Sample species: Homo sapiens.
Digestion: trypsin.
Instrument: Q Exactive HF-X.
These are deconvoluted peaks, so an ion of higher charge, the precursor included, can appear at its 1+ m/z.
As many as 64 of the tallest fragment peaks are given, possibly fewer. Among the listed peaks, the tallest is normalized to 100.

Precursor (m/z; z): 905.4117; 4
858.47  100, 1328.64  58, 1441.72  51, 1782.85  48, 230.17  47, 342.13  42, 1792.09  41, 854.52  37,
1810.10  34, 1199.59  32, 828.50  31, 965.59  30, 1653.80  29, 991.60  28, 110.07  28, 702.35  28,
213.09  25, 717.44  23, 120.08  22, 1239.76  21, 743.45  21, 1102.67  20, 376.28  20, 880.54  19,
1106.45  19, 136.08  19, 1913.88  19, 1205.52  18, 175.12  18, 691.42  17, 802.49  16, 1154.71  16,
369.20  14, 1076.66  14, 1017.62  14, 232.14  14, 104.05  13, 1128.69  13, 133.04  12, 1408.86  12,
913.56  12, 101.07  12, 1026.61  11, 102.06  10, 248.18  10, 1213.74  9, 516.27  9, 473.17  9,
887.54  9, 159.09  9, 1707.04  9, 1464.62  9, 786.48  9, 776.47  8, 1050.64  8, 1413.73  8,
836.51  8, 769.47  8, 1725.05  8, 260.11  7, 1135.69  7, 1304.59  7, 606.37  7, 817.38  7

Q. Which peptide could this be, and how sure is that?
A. [+229.1629]-RPYPDPEDEIPDEMIQC[+57.0215]VVC[+57.0215]EDWFHGR (confidence 99%)

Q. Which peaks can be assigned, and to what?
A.
m/z 101.07: imm. Q
m/z 102.06: imm. E
m/z 104.05: imm. M
m/z 110.07: imm. H
m/z 120.08: imm. F
m/z 133.04: imm. C(cam)
m/z 136.08: imm. Y
m/z 159.09: imm. W
m/z 175.12: y1
m/z 213.09: internal-PD
m/z 230.17: intact tag
m/z 232.14: y2
m/z 260.11: internal-C[+57.0215]V
m/z 342.13: internal-DPE
m/z 369.20: y3
m/z 473.17: internal-PDEM
m/z 516.27: y4
m/z 702.35: y5
m/z 817.38: y6
m/z 858.47: b5
m/z 1106.45: y8
m/z 1199.59: b8
m/z 1205.52: y9
m/z 1304.59: y10
m/z 1328.64: b9
m/z 1413.73: a10
m/z 1441.72: b10
m/z 1464.62: y11
m/z 1653.80: b12
m/z 1782.85: b13
m/z 1913.88: b14